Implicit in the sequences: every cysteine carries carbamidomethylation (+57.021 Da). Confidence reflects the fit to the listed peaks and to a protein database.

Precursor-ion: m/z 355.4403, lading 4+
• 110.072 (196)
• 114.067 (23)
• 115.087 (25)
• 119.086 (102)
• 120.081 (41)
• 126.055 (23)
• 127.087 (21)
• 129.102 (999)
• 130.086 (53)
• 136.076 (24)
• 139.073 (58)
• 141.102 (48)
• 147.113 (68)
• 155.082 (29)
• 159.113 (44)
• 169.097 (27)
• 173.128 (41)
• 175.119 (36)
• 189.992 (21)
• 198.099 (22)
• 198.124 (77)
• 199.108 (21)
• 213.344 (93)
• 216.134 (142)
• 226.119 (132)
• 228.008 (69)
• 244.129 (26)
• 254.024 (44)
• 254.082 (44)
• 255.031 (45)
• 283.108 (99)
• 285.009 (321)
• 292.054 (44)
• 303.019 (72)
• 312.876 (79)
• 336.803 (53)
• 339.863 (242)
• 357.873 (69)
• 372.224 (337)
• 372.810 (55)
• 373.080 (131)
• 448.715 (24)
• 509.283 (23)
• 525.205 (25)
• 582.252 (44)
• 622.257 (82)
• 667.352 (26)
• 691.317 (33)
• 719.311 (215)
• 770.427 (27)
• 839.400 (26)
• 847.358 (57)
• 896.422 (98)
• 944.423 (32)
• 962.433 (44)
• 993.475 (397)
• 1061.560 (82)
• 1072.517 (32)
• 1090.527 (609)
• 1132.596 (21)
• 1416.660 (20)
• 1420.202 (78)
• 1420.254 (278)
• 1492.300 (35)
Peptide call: LSKPPGGDSAHPQK (99%)
Elemental formula: C61H99N19O20
Theoretical neutral mass: 1417.7314 Da
Error: +0.5 ppm
Intensity explained: 46%
Bond coverage: 8 of 13
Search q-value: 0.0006
Observed mass: 1417.732 Da
Peak labels: 110.072: imm H | 129.102: y(1)-H2O | 130.086: y(1)-NH3 | 147.113: y(1) | 173.128: a(2) | 372.224: y(3) | 448.715: y(9)++ | 509.283: y(4) | 667.352: y(6) | 839.400: y(8) | 896.422: y(9) | 993.475: y(10) | 1072.517: y(11)-H2O | 1090.527: y(11)

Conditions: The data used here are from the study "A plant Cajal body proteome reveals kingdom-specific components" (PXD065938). The specimen is from Nicotiana benthamiana. Sample details: material: leaf; extract: streptavidin-enriched biotinylated proteins; treatment: biotin labelling; method: Q Exactive HF, top7; pooled peak list. The digesting enzyme was trypsin. Charge deconvolution was applied to those fragments whose charge was readable.